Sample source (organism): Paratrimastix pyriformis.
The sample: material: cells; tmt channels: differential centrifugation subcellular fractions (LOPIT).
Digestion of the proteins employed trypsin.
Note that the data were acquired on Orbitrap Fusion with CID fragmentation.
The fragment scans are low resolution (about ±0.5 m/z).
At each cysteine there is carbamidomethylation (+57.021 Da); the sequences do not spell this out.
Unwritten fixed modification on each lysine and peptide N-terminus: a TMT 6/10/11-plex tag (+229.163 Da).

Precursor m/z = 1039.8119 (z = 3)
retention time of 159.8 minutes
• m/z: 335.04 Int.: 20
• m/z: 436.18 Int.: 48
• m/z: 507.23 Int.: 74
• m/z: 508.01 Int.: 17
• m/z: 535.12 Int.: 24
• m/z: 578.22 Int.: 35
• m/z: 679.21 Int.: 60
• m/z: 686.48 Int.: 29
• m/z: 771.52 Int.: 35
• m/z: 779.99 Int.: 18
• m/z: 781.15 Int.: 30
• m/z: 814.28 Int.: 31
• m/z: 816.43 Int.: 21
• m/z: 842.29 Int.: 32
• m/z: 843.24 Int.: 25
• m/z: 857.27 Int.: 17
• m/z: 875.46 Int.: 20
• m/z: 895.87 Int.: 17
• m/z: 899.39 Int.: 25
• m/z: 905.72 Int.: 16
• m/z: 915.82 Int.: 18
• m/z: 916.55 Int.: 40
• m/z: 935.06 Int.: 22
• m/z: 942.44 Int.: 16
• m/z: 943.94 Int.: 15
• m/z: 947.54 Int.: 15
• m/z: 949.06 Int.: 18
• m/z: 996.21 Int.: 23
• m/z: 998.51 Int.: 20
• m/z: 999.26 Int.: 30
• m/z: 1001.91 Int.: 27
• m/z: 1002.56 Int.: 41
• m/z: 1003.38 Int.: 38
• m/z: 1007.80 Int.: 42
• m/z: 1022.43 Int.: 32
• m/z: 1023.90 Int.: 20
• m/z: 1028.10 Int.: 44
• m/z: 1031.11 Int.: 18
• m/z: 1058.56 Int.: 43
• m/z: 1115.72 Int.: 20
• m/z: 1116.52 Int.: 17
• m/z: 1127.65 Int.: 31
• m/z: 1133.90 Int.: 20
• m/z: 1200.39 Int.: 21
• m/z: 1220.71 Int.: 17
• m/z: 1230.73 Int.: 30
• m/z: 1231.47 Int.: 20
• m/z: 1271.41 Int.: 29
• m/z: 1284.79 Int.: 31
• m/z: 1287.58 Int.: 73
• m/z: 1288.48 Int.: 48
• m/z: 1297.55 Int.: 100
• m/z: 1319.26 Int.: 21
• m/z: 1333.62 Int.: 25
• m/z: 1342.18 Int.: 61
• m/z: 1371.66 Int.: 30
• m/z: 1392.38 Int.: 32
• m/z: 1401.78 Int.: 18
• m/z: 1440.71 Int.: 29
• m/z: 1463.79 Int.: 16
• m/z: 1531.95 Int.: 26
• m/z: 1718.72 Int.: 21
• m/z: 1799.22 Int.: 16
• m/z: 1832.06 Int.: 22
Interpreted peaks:
y2 +CR: 335.04
y3 +T: 436.18
y4 +A: 507.23
y5 +A: 578.22
y6 +T: 679.21
y7 +Y: 842.29
y8 +C: 1002.56
y9 +L: 1115.72
y11 +GD: 1287.58
y16²⁺: 996.21
b5: 771.52
b7 +NL: 998.51
b8 +E: 1127.65
b10 +DE: 1371.66
b10²⁺: 686.48
b11 +C: 1531.95
b13²⁺ +WL: 915.82
b15²⁺ +GD: 1001.91
b16²⁺ +L: 1058.56
b22²⁺: 1392.38
y20²⁺ or y10: 1230.73
y9 iso1: 1116.52
y11 iso1: 1288.48
Potential peptides:
1. LADELNLEDECWLGDLCYTAATCR	99%
Mods: only the fixed ones; Molecular formula: C129[13C]4H206N33[15N]O46S3; Mass error: +1.5 ppm; Backbone bonds with an ion: 14 of 23; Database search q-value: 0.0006; Protein: Narbonolide/10-deoxymethynolide synthase PikA1 (PAPYR_8948, A0ABQ8U9J5); Protein positions: 9751-9774; Taxon: Paratrimastix pyriformis; Precursor neutral mass: 3116.414 Da